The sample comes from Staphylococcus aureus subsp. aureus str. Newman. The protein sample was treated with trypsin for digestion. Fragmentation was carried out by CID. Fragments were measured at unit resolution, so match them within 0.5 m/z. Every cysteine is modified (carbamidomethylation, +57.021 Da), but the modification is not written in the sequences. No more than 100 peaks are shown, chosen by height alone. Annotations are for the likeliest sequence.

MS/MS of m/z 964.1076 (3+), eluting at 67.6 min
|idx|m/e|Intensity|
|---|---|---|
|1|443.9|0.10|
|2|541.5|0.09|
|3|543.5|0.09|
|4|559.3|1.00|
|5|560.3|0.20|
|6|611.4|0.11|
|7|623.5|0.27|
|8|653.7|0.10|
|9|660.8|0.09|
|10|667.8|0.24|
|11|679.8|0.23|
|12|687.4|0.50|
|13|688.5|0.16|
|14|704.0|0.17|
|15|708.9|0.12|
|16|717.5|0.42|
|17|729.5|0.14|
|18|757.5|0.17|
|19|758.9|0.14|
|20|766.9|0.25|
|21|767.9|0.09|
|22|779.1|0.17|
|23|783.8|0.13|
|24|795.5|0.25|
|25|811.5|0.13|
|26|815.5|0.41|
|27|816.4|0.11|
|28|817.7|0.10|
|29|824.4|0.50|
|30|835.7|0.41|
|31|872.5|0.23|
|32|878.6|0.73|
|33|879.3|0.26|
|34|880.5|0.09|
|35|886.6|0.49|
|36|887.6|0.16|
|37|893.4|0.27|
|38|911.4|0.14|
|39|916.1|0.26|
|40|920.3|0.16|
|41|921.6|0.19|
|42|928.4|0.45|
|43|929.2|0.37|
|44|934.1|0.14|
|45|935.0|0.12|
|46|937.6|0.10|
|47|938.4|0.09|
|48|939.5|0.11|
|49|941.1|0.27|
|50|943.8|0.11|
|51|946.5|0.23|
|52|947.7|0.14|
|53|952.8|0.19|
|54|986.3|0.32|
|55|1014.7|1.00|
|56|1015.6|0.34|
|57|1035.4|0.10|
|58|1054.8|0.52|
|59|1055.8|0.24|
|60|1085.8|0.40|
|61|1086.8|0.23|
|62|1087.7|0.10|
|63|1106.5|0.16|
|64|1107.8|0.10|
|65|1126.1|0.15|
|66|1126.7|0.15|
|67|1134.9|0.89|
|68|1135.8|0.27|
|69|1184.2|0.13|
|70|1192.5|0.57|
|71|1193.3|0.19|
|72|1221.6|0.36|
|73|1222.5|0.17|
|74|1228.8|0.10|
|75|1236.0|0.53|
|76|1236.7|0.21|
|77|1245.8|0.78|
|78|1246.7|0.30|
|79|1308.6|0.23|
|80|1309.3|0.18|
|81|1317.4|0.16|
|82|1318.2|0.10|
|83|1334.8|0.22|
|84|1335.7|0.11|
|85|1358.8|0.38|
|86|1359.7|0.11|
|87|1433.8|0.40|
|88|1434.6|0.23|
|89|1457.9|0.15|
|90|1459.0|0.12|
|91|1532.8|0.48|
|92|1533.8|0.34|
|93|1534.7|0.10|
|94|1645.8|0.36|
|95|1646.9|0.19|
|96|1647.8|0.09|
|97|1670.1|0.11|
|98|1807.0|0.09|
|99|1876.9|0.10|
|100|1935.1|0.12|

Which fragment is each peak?
  559.3 y5
  687.4 y6
  815.5 y7
  886.6 y8
  443.9 y8++
  1014.7 y10
  1085.8 y11
  543.5 y11++
  1245.8 y12
  679.8 y13++
  1457.9 y14
  729.5 y14++
  779.1 y15++
  1670.1 y16
  835.7 y16++
  893.4 y17++
  928.4 y18++
  986.3 y19++
  1054.8 y20++
  1134.9 y21++
  1192.5 y22++
  795.5 y22+++
  1236.0 y23++
  824.4 y23+++
  1317.4 y24++
  878.6 y24+++
  1035.4 b9
  1106.5 b10
  1221.6 b11
  611.4 b11++
  1334.8 b12
  667.8 b12++
  1433.8 b13
  717.5 b13++
  1532.8 b14
  766.9 b14++
  1645.8 b15
  1876.9 b17
  541.5 y5-H2O
  623.5 b6 or y12++
  1358.8 y13 or b26++
  560.3 y5 isotope
  688.5 y6 isotope
  816.4 y7 isotope
  887.6 y8 isotope
  1015.6 y10 isotope
  1086.8 y11 isotope
  1222.5 b11 isotope
  1246.7 y12 isotope
  1335.7 b12 isotope
  1434.6 b13 isotope
  1459.0 y14 isotope
  1533.8 b14 isotope
  1646.9 b15 isotope

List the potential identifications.
AGEYSDCHDADLVVICAGAAQKPGETR (0.99)